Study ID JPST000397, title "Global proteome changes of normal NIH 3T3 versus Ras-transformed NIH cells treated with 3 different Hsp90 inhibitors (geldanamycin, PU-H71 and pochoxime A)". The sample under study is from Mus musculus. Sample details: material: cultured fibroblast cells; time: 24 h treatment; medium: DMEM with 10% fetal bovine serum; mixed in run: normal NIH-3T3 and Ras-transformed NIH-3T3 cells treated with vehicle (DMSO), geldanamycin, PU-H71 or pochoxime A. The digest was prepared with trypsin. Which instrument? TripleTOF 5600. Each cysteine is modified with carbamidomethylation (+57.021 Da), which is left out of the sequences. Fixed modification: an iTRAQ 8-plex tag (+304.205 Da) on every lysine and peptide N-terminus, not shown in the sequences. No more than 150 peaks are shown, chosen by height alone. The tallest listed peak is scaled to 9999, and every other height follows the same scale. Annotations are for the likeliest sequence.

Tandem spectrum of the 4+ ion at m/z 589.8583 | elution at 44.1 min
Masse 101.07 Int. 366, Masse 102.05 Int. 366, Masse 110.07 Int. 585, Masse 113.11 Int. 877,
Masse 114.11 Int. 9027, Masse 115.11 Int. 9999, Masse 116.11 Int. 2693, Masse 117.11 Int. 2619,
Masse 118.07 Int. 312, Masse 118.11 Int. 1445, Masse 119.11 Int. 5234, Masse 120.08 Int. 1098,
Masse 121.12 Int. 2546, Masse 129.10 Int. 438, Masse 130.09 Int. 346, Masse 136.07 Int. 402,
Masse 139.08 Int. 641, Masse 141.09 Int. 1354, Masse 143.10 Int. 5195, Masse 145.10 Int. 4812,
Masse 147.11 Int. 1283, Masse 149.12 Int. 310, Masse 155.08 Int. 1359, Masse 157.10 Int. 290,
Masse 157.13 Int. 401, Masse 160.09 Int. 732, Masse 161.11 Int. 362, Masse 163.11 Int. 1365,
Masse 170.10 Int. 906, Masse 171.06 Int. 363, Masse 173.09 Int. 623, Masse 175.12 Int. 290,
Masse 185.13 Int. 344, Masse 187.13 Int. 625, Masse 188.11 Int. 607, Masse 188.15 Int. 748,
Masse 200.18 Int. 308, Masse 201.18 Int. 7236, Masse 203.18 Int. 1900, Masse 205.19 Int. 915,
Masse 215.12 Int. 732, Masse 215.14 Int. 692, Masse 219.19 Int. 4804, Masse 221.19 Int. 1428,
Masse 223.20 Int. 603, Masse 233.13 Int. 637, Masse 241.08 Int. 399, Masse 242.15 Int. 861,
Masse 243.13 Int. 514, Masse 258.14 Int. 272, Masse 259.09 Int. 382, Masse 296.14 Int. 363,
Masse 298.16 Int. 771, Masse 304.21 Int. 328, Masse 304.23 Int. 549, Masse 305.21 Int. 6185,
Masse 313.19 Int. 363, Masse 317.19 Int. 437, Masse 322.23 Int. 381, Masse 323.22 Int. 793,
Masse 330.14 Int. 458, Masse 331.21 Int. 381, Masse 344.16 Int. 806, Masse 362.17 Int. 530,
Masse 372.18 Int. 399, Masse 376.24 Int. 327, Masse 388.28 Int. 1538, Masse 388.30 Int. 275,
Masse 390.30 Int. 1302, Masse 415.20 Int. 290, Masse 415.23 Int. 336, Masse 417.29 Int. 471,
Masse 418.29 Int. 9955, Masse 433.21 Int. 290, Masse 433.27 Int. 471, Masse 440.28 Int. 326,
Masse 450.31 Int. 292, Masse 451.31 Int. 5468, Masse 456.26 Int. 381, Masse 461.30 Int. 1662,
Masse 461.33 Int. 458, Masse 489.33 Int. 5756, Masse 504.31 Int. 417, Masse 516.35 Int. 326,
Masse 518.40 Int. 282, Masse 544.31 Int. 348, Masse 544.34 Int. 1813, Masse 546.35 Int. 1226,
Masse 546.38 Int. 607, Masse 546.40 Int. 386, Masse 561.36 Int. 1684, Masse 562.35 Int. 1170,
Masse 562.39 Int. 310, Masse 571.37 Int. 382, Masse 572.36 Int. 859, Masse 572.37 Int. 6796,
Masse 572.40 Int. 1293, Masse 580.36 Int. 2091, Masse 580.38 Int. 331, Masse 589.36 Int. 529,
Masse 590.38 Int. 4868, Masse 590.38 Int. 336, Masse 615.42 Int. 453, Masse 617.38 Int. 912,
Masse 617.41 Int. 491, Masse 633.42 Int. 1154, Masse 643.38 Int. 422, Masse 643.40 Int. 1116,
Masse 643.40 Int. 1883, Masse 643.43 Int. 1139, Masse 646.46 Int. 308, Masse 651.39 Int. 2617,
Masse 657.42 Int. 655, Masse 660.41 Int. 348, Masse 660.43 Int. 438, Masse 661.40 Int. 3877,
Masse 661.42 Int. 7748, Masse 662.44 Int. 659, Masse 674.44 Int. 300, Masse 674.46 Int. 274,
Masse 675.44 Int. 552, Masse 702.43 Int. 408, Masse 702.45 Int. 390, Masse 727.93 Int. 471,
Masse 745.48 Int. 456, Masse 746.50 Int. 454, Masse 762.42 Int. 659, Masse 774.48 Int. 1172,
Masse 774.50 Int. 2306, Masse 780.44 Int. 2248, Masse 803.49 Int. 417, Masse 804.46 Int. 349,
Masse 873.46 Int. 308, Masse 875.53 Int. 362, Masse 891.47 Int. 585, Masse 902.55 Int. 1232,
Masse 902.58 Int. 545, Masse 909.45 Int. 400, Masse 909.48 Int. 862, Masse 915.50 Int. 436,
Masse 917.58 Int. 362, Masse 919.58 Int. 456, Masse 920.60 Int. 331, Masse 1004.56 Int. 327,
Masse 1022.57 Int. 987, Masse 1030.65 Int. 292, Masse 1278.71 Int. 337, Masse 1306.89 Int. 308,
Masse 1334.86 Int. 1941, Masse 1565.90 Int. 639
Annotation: 451.31 (y1), 580.36 (y2), 651.39 (y3), 780.44 (y4), 909.48 (y5), 1022.57 (y6), 727.93 (y7^2+), 418.29 (b1), 489.33 (b2), 661.42 (b4), 774.50 (b5), 902.55 (b6), 1334.86 (b7), 562.35 (y2-H2O), 317.19 (y3-H2O^2+), 762.42 (y4-H2O), 891.47 (y5-H2O), 1004.56 (y6-H2O), 1565.90 (y8-NH3), 875.53 (y10-NH3^2+), 572.37 (b3-H2O), 643.40 (b4-H2O), 390.30 (a1), 461.33 (a2), 562.39 (a3), 633.42 (a4), 746.50 (a5), 155.08 (int AT-H2O), 157.13 (int AL-CO), 173.09 (int AT), 185.13 (int AL), 215.14 (int LE-CO), 241.08 (int EE-H2O), 243.13 (int LE), 259.09 (int EE), 561.36 (int QK), 674.44 (int LQK), 745.48 (int ALQK), 803.49 (int QKLE), 101.07 (imm(Q)), 102.05 (imm(E)), 305.21 (tag ion), 113.11 (tag reporter), 114.11 (tag reporter), 115.11 (tag reporter), 116.11 (tag reporter), 117.11 (tag reporter), 118.11 (tag reporter), 119.11 (tag reporter), 121.12 (tag reporter)
Candidate: LATALQKLEEAEK
Confidence in the match: firm
Mods: only the fixed ones
Elemental formula: C84[13C]21H182N25[15N]3O31
Calculated mass: 2355.4141 Da
Mass error: -4.3 ppm
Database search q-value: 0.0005
Observed mass: 2355.404 Da